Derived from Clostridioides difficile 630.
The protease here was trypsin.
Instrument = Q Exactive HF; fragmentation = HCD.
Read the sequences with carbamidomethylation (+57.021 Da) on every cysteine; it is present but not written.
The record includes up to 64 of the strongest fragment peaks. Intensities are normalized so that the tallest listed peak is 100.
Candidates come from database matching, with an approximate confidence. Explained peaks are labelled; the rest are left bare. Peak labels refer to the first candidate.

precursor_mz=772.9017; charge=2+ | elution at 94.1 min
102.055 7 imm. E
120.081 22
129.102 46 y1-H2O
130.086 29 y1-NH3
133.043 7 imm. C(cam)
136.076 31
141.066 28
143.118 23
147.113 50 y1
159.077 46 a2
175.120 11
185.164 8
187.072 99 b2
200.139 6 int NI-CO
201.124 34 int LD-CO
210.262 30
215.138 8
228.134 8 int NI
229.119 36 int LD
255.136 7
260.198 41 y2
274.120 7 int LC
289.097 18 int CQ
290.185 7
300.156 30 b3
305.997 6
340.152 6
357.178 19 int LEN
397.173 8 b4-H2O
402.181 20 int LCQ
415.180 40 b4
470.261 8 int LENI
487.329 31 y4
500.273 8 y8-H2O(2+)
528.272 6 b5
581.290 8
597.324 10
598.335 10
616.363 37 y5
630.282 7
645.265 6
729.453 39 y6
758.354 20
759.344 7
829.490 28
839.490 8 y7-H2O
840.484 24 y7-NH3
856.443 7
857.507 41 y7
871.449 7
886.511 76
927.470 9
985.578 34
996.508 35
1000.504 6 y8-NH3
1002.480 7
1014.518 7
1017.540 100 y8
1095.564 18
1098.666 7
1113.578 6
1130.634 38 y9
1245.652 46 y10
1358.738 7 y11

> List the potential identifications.
GELDLCQLENILK (99%)

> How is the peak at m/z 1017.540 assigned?
The ion at m/z 1017.540 is y8, corresponding to the last 8 residues (CQLENILK), charge 1+.